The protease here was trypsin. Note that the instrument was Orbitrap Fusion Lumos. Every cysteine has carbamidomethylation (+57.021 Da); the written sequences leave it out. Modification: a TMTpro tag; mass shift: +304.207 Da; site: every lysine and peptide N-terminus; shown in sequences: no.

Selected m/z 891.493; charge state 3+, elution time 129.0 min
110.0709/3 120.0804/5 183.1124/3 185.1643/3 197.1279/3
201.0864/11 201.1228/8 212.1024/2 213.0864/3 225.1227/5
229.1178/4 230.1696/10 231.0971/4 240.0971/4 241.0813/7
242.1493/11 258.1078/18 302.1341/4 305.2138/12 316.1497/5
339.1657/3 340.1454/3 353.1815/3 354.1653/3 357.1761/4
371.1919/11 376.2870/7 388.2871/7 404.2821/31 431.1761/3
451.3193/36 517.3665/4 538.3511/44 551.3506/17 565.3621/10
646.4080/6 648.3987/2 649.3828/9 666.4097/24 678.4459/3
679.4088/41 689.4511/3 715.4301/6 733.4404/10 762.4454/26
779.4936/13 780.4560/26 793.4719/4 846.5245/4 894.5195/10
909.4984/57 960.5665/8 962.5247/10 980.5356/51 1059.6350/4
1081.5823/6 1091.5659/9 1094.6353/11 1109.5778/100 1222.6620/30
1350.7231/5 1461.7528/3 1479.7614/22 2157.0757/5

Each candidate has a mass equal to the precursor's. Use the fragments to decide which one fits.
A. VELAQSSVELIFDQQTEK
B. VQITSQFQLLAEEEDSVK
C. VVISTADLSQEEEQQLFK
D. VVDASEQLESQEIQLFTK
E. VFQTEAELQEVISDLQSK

Answer: E (VFQTEAELQEVISDLQSK). Matches among the b and y ions: 3 for A, 2 for B, 2 for C, 2 for D and 16 for E.

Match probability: 99%
Peak assignments: b7 at 1109.5778, b5 at 909.4984, b6 at 980.5356, y2 at 538.3511, b3 at 679.4088, y1 at 451.3193, b1 at 404.2821, b8 at 1222.6620, b4-H2O at 762.4454, b4 at 780.4560, y3 at 666.4097, b10 at 1479.7614, int. QE at 258.1078, b2 at 551.3506, y4 at 779.4936, tag ion at 305.2138, y7 at 1094.6353, int. EA at 201.0864, int. LQ at 242.1493, int. ELQ at 371.1919, y5 at 894.5195, b6-H2O at 962.5247, b7-H2O at 1091.5659, y3-NH3 at 649.3828, int. IS at 201.1228, a1 at 376.2870, a7 at 1081.5823, int. ISD at 316.1497, immonium F at 120.0804, b9 at 1350.7231, int. QEV at 357.1761, int. TEA at 302.1341, int. TE at 231.0971, int. QE-H2O at 240.0971, int. EV at 229.1178, int. IS-H2O at 183.1124, b10-H2O at 1461.7528, int. ELQ-H2O at 353.1815, int. TEAE at 431.1761, int. TE-H2O at 213.0864, int. QEV-H2O at 339.1657, y3-H2O at 648.3987